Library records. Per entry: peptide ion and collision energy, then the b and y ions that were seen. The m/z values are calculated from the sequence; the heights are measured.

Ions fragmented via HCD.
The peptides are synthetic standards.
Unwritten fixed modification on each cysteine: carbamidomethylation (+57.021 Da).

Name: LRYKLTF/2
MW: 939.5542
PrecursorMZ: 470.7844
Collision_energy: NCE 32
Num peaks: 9
166.086 100 y1
267.134 76 y2
270.192 18 b2
337.721 31 b5++
388.245 37 b6++
433.256 8 b3
561.351 78 b4
674.435 57 b5
775.482 10 b6

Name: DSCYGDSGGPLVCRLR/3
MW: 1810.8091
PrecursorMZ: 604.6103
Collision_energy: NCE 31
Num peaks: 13
175.119 8 y1
203.066 3 b2
288.203 1 y2
363.097 7 b3
457.274 2 y7++
485.784 3 y8++
514.295 9 y9++
557.811 61 y10++
604.335 43 y4
615.325 15 y11++
643.835 100 y12++
725.367 80 y13++
805.382 23 y14++

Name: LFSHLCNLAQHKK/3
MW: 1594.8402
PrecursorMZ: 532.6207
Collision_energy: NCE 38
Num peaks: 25
147.113 44 y1
206.637 5 y3++
261.160 26 b2
275.208 55 y2
306.185 5 y5++
412.267 80 y3
436.708 6 b7++
485.251 39 b4
493.250 4 b8++
499.764 9 y8++
540.325 34 y4
556.306 14 y9++
598.335 22 b5
611.362 100 y5
624.835 42 y10++
668.351 52 y11++
724.446 22 y6
741.885 29 y12++
758.365 19 b6
838.489 24 y7
872.408 46 b7
985.492 9 b8
998.520 56 y8
1056.530 5 b9
1111.604 54 y9